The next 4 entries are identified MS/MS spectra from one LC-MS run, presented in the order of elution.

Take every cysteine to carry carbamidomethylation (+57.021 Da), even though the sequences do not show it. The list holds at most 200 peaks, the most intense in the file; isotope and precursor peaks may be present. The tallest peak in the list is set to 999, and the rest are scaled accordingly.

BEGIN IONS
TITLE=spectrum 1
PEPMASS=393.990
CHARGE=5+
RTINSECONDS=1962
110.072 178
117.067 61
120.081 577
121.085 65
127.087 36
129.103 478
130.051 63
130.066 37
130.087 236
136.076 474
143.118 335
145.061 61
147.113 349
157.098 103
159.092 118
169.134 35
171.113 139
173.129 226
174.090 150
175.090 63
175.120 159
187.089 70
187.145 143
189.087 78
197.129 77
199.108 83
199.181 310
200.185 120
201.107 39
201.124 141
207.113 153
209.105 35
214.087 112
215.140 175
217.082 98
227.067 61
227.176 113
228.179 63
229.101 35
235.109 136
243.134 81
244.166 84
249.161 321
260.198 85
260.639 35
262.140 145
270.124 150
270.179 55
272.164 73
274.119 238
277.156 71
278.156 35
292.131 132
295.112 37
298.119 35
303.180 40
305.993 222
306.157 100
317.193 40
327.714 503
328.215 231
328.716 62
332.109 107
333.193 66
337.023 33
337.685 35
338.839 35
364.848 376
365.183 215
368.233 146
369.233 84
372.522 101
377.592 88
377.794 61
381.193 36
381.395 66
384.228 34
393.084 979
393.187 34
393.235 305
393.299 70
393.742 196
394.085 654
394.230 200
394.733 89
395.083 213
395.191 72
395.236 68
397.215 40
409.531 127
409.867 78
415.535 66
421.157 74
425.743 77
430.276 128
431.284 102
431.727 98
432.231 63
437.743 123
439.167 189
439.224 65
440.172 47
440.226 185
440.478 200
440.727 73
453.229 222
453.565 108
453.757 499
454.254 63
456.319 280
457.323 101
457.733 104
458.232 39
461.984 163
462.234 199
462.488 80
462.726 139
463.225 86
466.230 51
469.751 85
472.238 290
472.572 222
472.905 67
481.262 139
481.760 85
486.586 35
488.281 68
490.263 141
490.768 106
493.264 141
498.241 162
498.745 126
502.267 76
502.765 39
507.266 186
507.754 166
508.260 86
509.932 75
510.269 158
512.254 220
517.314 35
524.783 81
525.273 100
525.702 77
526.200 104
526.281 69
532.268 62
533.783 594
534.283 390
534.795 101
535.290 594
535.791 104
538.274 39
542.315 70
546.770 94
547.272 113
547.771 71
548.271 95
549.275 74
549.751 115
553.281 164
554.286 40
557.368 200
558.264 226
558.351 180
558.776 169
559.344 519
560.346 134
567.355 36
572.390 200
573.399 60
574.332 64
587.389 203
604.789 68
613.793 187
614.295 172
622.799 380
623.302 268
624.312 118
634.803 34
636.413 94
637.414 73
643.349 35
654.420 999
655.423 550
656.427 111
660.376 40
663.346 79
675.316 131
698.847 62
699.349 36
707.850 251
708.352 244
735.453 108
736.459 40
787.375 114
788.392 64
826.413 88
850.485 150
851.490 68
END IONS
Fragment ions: {"147.113": "y_1", "262.140": "y_2", "439.224": "y_7++", "507.754": "y_8++", "338.839": "y_8+++", "372.522": "y_9+++", "622.799": "y_10++", "415.535": "y_10+++", "453.229": "y_11+++", "707.850": "y_12++", "472.238": "y_12+++", "509.932": "y_13+++", "365.183": "y_15^5", "145.061": "b_2", "292.131": "b_3", "439.167": "b_4", "788.392": "b_14++", "129.103": "y_1-H2O", "130.087": "y_1-NH3", "187.089": "y_3-H2O++", "613.793": "y_10-H2O++", "698.847": "y_12-H2O++", "274.119": "b_3-H2O", "421.157": "b_4-H2O", "117.067": "a_2", "381.193": "p-CH4SO^5", "110.072": "imm. H", "120.081": "imm. F", "121.085": "imm. F iso1", "381.395": "p-CH4SO^5 iso1", "440.172": "b_4 iso1", "453.565": "y_11+++ iso1", "472.572": "y_12+++ iso1", "472.905": "y_12+++ iso2", "508.260": "y_8++ iso1", "614.295": "y_10-H2O++ iso1", "623.302": "y_10++ iso1", "699.349": "y_12-H2O++ iso1", "708.352": "y_12++ iso1"}
Best candidate: GSFM[Oxidation]LGLETHDRKSEDK (99%)

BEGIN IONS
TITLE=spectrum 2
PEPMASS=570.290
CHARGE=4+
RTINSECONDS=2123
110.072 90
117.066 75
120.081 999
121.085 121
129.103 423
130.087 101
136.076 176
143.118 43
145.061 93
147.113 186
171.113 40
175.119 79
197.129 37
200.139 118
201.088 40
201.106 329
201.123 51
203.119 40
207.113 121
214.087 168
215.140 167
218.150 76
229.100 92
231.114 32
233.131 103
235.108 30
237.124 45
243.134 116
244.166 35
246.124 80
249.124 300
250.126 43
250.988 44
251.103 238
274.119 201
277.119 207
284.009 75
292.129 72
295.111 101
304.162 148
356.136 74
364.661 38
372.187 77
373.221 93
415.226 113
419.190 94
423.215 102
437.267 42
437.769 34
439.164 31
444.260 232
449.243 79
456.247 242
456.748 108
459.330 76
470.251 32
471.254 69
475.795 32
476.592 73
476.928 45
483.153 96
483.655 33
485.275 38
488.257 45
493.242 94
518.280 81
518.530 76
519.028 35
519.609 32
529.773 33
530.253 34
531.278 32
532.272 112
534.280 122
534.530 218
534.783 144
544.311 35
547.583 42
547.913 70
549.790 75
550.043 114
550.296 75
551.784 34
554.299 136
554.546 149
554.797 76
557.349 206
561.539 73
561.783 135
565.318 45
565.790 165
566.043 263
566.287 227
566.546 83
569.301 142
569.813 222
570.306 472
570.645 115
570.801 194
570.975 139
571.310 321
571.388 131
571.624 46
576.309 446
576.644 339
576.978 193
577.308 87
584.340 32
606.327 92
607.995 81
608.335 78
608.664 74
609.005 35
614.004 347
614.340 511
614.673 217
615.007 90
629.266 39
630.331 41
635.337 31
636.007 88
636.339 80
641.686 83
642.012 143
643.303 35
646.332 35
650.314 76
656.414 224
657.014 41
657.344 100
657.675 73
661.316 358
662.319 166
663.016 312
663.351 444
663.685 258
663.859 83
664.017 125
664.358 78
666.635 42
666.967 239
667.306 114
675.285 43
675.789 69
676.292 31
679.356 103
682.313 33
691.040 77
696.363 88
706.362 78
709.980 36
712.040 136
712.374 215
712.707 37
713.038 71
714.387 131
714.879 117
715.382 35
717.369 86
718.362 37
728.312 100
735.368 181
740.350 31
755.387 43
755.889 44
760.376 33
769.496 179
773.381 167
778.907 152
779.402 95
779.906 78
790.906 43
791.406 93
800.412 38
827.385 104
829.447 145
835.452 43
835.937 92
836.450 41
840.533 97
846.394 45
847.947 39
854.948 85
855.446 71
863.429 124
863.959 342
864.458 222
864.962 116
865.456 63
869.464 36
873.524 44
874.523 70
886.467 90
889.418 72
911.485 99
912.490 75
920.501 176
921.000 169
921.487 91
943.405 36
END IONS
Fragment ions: {"147.113": "y_1", "218.150": "y_2", "459.330": "y_4", "714.387": "y_12++", "476.592": "y_12+++", "778.907": "y_13++", "519.609": "y_13+++", "835.452": "y_14++", "863.959": "y_15++", "576.309": "y_15+++", "920.501": "y_16++", "614.004": "y_16+++", "663.016": "y_17+++", "712.040": "y_18+++", "534.280": "y_18++++", "145.061": "b_2", "292.129": "b_3", "439.164": "b_4", "129.103": "y_1-H2O", "130.087": "y_1-NH3", "200.139": "y_2-H2O", "201.123": "y_2-NH3", "854.948": "y_15-H2O++", "274.119": "b_3-H2O", "117.066": "a_2", "554.299": "p-CH4SO++++", "565.790": "p-H2O++++", "566.043": "p-NH3++++", "110.072": "imm. H", "120.081": "imm. F", "121.085": "imm. F iso1", "476.928": "y_12+++ iso1", "534.530": "y_18++++ iso1", "534.783": "y_18++++ iso2", "554.546": "p-CH4SO++++ iso1", "554.797": "p-CH4SO++++ iso2", "576.644": "y_15+++ iso1", "576.978": "y_15+++ iso2", "577.308": "y_15+++ iso3", "614.340": "y_16+++ iso1", "614.673": "y_16+++ iso2", "615.007": "y_16+++ iso3", "663.351": "y_17+++ iso1", "663.685": "y_17+++ iso2", "664.017": "y_17+++ iso3", "712.374": "y_18+++ iso1", "712.707": "y_18+++ iso2", "713.038": "y_18+++ iso3", "779.402": "y_13++ iso1", "779.906": "y_13++ iso2", "855.446": "y_15-H2O++ iso1", "864.458": "y_15++ iso1", "864.962": "y_15++ iso2", "865.456": "y_15++ iso3", "921.000": "y_16++ iso1"}
Best candidate: GSFM[Oxidation]LGLETHDRKSEDKLAK (90%)

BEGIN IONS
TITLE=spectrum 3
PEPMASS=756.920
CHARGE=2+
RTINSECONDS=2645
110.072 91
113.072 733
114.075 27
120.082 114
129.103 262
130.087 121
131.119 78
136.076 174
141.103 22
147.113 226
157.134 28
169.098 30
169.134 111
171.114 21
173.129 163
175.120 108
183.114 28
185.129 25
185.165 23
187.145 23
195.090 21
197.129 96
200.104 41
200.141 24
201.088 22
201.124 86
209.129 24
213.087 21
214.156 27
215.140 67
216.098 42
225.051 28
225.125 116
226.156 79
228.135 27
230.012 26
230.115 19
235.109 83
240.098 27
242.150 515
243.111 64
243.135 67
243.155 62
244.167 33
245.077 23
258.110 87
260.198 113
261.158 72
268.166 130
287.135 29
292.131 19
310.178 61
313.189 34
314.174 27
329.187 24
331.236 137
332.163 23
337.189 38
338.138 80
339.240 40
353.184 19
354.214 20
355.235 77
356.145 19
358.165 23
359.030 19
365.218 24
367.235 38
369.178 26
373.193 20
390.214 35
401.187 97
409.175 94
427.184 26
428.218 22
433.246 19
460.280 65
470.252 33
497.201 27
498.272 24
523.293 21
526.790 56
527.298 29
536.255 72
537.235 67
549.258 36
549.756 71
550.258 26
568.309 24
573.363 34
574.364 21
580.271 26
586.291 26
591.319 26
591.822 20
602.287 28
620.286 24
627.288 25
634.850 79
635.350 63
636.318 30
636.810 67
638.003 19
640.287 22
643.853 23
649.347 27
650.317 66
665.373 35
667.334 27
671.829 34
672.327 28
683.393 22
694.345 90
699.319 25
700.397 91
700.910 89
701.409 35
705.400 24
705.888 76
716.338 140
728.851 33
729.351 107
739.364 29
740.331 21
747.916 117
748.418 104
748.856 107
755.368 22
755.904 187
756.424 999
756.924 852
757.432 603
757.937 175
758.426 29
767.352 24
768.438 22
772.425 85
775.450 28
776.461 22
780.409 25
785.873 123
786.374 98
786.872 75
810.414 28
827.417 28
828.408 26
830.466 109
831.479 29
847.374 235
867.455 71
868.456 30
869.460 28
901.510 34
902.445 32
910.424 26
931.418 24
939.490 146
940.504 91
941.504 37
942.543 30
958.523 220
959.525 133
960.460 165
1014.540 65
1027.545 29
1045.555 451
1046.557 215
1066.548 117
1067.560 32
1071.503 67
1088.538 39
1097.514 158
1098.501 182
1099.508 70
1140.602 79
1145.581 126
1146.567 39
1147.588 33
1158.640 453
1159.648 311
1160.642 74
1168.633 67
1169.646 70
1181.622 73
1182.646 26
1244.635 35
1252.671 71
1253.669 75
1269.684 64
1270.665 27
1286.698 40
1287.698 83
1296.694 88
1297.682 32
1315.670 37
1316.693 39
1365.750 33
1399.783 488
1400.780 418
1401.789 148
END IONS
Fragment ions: {"147.113": "y_1", "260.198": "y_2", "331.236": "y_3", "460.280": "y_4", "573.363": "y_5", "830.466": "y_7", "901.510": "y_8", "958.523": "y_9", "1045.555": "y_10", "1158.640": "y_11", "1286.698": "y_12", "643.853": "y_12++", "1399.783": "y_13", "700.397": "y_13++", "129.103": "y_1-H2O", "130.087": "y_1-NH3", "1027.545": "y_10-H2O", "1269.684": "y_12-NH3", "634.850": "y_12-H2O++", "209.129": "b_2-H2O", "337.189": "b_3-H2O", "747.916": "p-H2O++", "756.924": "p++", "216.098": "int. SGA", "240.098": "int. GAE-H2O", "258.110": "int. GAE", "314.174": "int. LEA", "355.235": "int. IQL", "574.364": "y_5 iso1", "635.350": "y_12-H2O++ iso1", "748.418": "p-H2O++ iso1", "757.432": "p++ iso1", "757.937": "p++ iso2", "959.525": "y_9 iso1", "1046.557": "y_10 iso1", "1159.648": "y_11 iso1", "1160.642": "y_11 iso2", "1400.780": "y_13 iso1", "1401.789": "y_13 iso2"}
Best candidate: [Acetyl]-AIQLSGAEQLEALK (90%)

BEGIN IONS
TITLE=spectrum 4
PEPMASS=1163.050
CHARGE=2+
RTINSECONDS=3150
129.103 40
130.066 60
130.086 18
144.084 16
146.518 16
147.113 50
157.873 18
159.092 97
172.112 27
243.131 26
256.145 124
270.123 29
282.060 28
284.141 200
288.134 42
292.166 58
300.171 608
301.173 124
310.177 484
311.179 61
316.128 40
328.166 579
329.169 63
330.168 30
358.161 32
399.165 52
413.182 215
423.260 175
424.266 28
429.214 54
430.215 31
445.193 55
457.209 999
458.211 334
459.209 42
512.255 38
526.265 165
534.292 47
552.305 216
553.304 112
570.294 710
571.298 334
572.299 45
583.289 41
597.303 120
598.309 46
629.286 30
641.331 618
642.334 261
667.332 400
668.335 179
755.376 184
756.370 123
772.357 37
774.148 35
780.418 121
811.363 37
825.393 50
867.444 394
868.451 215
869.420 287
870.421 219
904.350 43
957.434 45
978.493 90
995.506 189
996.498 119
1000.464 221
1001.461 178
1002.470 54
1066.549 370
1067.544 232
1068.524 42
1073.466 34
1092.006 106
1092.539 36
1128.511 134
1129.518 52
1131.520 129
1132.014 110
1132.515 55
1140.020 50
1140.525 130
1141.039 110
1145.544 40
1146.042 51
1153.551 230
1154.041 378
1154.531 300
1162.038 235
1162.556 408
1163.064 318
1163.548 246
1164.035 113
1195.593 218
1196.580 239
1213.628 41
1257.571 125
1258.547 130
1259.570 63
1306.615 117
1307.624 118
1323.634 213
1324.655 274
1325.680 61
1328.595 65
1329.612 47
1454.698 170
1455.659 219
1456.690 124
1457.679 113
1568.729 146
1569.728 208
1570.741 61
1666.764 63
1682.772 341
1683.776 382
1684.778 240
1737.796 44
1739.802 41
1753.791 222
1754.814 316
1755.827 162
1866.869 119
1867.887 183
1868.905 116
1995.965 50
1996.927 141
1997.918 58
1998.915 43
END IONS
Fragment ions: {"147.113": "y_1", "310.177": "y_2", "423.260": "y_3", "552.305": "y_4", "667.332": "y_5", "780.418": "y_6", "867.444": "y_7", "995.506": "y_8", "1066.549": "y_9", "1195.593": "y_10", "1323.634": "y_11", "1454.698": "y_12", "1568.729": "y_13", "1682.772": "y_14", "1753.791": "y_15", "1866.869": "y_16", "1995.965": "y_17", "129.103": "y_1-H2O", "130.086": "y_1-NH3", "292.166": "y_2-H2O", "534.292": "y_4-H2O", "978.493": "y_8-NH3", "1306.615": "y_11-NH3", "1154.041": "p-H2O++", "358.161": "int. IDE", "429.214": "int. WEL", "445.193": "int. SIDE", "159.092": "imm. W", "311.179": "y_2 iso1", "424.266": "y_3 iso1", "430.215": "int. WEL iso1", "553.304": "y_4 iso1", "668.335": "y_5 iso1", "868.451": "y_7 iso1", "1067.544": "y_9 iso1", "1307.624": "y_11-NH3 iso1", "1569.728": "y_13 iso1", "1570.741": "y_13 iso2", "1683.776": "y_14 iso1", "1684.778": "y_14 iso2", "1867.887": "y_16 iso1", "1868.905": "y_16 iso2"}
Best candidate: [Acetyl]-TWELANNMQEAQSIDEIYK (90%)

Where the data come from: The sample originates from Homo sapiens. Peptides were produced with trypsin as the protease. Frag. method: HCD.